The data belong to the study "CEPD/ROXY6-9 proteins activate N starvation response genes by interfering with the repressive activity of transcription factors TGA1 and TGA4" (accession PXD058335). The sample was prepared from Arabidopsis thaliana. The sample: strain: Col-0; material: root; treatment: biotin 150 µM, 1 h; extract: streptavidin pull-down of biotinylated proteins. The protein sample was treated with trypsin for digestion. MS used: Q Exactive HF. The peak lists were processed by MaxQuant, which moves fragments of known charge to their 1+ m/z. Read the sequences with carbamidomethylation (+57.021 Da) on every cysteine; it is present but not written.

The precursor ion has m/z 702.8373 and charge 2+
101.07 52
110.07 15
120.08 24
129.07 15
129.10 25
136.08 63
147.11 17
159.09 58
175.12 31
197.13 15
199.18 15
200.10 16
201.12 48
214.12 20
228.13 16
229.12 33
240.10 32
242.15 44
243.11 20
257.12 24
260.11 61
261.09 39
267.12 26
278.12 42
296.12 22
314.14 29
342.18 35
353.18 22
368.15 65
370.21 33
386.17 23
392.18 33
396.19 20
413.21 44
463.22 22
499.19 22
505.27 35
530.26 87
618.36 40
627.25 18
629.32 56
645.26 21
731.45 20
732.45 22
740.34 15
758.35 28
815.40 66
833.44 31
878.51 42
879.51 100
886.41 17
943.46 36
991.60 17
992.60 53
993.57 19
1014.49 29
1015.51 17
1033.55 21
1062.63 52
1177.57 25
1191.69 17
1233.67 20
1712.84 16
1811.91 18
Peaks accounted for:
y2 +QM 278.12
b3 +EQQ 386.17
b5 +MQ 645.26
b6 +I 758.35
b7 +Q 886.41
y2-H2O 260.11
y2-NH3 261.09
b2-H2O 240.10
b3-H2O 368.15
b4-H2O 499.19
b5-H2O 627.25
b6-H2O 740.34
imm Q 101.07
Candidates, best first:
1. EQQMQIQQLQM: 99%
Mods: none
Formula: C57H97N17O20S2
Calculated mass: 1403.6537 Da
Explained intensity: 21%
Bonds covered: 5 of 10
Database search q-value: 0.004